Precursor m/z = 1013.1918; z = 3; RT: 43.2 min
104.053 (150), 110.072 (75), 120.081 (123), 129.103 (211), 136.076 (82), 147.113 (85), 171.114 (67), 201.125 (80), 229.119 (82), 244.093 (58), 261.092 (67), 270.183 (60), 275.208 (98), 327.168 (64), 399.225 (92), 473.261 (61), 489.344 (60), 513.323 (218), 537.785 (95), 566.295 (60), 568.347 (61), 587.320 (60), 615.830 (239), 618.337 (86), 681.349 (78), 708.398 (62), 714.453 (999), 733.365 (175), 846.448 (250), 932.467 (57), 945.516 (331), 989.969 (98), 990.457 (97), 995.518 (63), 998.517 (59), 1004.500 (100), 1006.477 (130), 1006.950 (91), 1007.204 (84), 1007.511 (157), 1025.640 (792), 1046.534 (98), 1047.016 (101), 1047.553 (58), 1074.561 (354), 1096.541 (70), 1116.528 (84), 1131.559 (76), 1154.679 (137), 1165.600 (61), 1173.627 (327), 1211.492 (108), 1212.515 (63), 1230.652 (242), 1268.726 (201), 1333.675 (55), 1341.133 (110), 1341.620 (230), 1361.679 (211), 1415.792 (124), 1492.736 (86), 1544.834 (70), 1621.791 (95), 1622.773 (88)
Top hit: ARNIYDIVEVGMMEFNEPTIPQTIKK picked at isotope +1
Probability: 90%
Mods: none | Cleavages seen: 17 of 25 | Residues the ladder does not order: A1-Y5, P18-I20, P21-Q22, T23-I24
What each peak is:
- y1, 147.113
- y2, 275.208
- y4, 489.344
- y6, 714.453
- y9, 1025.640
- y9 2+, 513.323
- y10, 1154.679
- y11, 1268.726
- y12, 1415.792
- y12 2+, 708.398
- y13, 1544.834
- y16 2+, 932.467
- y18 2+, 1046.534
- b5, 618.337
- b6, 733.365
- b7, 846.448
- b8, 945.516
- b8 2+, 473.261
- b9, 1074.561
- b9 2+, 537.785
- b10, 1173.627
- b10 2+, 587.320
- b11, 1230.652
- b11 2+, 615.830
- b12, 1361.679
- b12 2+, 681.349
- b13, 1492.736
- b14, 1621.791
- b17 2+, 1006.477
- y1-H2O, 129.103
- int(DI-CO), 201.125
- int(DI), 229.119
- int(NE), 244.093
- int(ME), 261.092
- int(PQT), 327.168
- int(PQTIK), 568.347
- immonium M, 104.053
- immonium F, 120.081
- immonium Y, 136.076

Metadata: The study covers Nitratidesulfovibrio vulgaris str. Hildenborough and Methanococcus maripaludis S2. Sample conditions: treatment: monoculture; material: whole cells; medium: CCMA medium, anaerobic, 37 °C; time: stationary phase. Peptides were produced with trypsin as the protease. Setup: Orbitrap Exploris 480, HCD.